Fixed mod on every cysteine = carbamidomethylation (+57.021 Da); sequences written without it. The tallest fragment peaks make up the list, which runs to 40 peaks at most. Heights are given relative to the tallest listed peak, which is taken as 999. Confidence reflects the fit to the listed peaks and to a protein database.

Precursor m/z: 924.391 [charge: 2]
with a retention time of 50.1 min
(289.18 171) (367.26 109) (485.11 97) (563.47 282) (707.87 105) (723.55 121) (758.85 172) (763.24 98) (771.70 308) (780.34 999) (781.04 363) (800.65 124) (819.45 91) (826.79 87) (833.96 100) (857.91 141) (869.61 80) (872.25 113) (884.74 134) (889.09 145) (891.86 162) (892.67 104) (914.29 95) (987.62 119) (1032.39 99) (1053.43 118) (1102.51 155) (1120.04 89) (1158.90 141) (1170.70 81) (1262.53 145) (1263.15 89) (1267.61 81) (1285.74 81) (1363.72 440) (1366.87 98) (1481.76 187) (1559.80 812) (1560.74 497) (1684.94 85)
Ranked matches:
#1 CQPVTCDTYCPVGYK - 0.99
Bond coverage: 8 of 14 | From protein: Mucin-5AC (A0A8V1A049) | Residues: 677-691 | Species: Gallus gallus | Measured neutral mass: 1846.767 Da | Order taken from the database: C1-Q2, P3-V4, T8-Y9, P11-V12, G13-K15
Identified fragments: y13++ at 780.34; y13 at 1559.80; y13 13C at 1560.74; y11 at 1363.72; y13-H2O++ at 771.70; y5 at 563.47; b12 at 1481.76; b2 at 289.18; y9 at 1102.51; y10 at 1262.53; y6 at 723.55; y8 at 987.62; y3 at 367.26; b10 at 1285.74; b10-H2O at 1267.61

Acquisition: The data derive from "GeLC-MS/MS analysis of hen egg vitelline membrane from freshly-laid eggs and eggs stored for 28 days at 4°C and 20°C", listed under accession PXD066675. Organism(s): Gallus gallus. Sample conditions: strain: Lohmann Tradition laying hens; material: egg vitelline membrane; time: 28 days storage; treatment: storage at 4 °C. Proteins were cut into peptides with trypsin. For these measurements the instrument was LTQ Orbitrap Velos. Fragment m/z values are accurate only to about 0.5.